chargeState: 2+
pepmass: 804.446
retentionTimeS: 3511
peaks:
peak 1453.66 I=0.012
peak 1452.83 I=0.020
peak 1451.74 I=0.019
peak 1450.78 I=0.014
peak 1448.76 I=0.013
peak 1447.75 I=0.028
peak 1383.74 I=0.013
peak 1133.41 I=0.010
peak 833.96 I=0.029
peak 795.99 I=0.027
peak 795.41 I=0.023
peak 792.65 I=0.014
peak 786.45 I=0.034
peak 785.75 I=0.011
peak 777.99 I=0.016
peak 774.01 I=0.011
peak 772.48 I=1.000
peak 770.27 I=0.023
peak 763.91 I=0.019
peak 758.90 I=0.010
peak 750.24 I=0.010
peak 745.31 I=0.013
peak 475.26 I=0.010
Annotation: precursor-H2O²⁺ (795.41)
Best match: (tmtpro)-GIGNGM(ox)SIGGVVAR (prob. 60%); or something unlisted (prob. 40%)

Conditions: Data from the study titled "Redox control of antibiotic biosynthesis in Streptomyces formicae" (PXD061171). The analysed material came from Streptomyces formicae. Recorded for this sample: material: whole-cell biomass; medium: SFM agar; time: 5 days growth. Protein cleavage by trypsin. Tandem mass spectra were obtained on Orbitrap Eclipse by means of CID fragmentation. Expect fragment mass errors of up to 0.5 m/z.